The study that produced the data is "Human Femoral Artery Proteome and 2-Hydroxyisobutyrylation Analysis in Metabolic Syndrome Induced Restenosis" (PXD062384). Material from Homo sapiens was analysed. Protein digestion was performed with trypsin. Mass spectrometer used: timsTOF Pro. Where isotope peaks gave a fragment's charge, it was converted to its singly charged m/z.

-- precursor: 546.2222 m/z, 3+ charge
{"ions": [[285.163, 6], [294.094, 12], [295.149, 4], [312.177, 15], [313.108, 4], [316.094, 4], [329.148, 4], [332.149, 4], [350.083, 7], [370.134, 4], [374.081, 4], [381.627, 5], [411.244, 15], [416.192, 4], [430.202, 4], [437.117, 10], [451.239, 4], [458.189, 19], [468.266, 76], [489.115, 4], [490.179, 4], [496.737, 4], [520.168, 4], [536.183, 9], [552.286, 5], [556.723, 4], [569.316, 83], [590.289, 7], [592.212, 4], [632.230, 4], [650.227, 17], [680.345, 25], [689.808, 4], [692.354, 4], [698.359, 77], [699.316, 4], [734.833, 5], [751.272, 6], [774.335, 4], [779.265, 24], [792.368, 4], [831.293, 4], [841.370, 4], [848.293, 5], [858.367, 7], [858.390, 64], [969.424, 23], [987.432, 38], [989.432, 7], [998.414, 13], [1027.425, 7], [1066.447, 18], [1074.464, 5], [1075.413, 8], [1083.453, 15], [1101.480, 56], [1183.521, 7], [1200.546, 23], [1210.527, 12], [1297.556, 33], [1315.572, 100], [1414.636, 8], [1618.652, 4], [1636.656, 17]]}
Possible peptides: {"C(cys)VDVNEC(cam)ETGVHR": "high, 90%"}
Molecular formula: C62H101N21O25S3
Calculated monoisotopic mass: 1635.6440 Da
Mass error: +0.5 ppm
Explained intensity: 82%
Cleavages seen: 11 of 12
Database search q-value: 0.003
Protein match: Fibulin-2 (FBLN2, P98095)
Position in protein: 856-868
Neutral mass: 1635.645 Da
Marked peaks: {"y11": 1315.572, "y5": 569.316, "y6": 698.359, "y4": 468.266, "y7": 858.390, "y9": 1101.480, "y8": 987.432, "y11-H2O": 1297.556, "y6-H2O": 680.345, "b6": 779.265, "y8-H2O": 969.424, "y10": 1200.546, "int. DVNE": 458.189, "p": 1636.656, "b5": 650.227, "y9-H2O": 1083.453, "y2": 312.177, "y3": 411.244, "a2": 294.094, "b3": 437.117, "b4": 536.183, "y12": 1414.636, "y10-NH3": 1183.521, "a6": 751.272, "y5++": 285.163, "y5-NH3": 552.286, "y4-NH3": 451.239, "int. EC(cam)ET": 520.168, "y7-NH3": 841.370, "y12-NH3++": 699.316, "int. DVN": 329.148, "y2-NH3": 295.149}